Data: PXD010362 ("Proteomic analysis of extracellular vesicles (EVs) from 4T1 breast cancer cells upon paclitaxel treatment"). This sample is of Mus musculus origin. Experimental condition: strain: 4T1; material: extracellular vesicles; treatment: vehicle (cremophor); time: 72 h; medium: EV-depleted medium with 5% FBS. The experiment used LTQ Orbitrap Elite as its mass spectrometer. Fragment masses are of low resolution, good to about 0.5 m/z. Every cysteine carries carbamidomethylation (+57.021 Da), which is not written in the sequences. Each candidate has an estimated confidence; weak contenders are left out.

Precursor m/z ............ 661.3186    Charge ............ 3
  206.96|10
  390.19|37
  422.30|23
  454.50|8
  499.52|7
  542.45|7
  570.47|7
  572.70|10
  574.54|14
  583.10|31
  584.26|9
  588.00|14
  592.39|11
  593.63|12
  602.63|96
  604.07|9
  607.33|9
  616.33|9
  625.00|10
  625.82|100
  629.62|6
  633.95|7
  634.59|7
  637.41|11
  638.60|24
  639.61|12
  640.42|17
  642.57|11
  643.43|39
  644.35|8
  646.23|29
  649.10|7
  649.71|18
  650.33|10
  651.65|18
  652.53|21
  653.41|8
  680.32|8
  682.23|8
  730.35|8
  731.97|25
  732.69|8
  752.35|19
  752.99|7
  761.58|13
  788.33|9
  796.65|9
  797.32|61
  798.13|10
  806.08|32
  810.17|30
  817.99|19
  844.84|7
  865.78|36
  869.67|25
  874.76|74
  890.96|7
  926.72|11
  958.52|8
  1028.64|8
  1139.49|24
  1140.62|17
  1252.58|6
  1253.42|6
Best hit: AYEDGCKTVDLKPDWGK (prob. 99%)
Mods: only the fixed ones; Chemical formula: C87H132N22O29S; Precursor error: +4.5 ppm; Matched intensity: 34%; From protein: Stress-induced-phosphoprotein 1 (Stip1, Q60864); Taxon: Mus musculus; Order taken from the database: A1-Y2, G5-V9, P13-D14, W15-K17
Ions assigned: 390.19: y3; 422.30: y7^2; 570.47: b10^2; 602.63: y5; 752.35: y13^2; 797.32: b14^2; 810.17: y14^2; 874.76: y15^2; 958.52: y8; 1139.49: b10; 1140.62: b10 13C; 1252.58: b11